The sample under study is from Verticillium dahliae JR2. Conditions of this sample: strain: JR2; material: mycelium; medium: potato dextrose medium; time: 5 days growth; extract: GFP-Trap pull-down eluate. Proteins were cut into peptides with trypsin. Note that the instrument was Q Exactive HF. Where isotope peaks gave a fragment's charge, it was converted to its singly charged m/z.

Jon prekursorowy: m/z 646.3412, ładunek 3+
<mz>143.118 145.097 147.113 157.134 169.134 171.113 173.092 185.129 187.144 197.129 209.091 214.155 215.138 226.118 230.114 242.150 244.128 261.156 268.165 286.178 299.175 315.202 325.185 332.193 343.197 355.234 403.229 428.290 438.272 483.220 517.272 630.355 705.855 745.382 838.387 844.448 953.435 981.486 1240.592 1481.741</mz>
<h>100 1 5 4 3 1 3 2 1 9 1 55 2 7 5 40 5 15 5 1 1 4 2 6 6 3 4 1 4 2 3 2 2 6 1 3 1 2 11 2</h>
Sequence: [+57.0215]-IAITAGIGSDHVDLNAANK (0.90)
Matched intensity: 93%
Bonds covered: 14 of 18
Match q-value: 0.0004
Measured neutral mass: 1936.002 Da
Order not fixed by the main ion series: G6-I7, G8-H11
Interpreted peaks:
143.118 → a1
214.155 → a2
242.150 → b2
261.156 → y2
1240.592 → y12
197.129 → int(IT-18)
745.382 → y7
343.197 → int(ITAG)
332.193 → y3
147.113 → y1
230.114 → int(TAG)
268.165 → int(AIT-18)
244.128 → y2-17
157.134 → int(AI-28)
403.229 → y4
438.272 → b4-18
173.092 → int(TA)
355.234 → b3
844.448 → y8
517.272 → y5
1481.741 → y15
185.129 → int(AI)
630.355 → y6
705.855 → y14^2
215.138 → int(IT)
145.097 → int(TA-28)
171.113 → b1
286.178 → int(AIT)
187.144 → int(IT-28)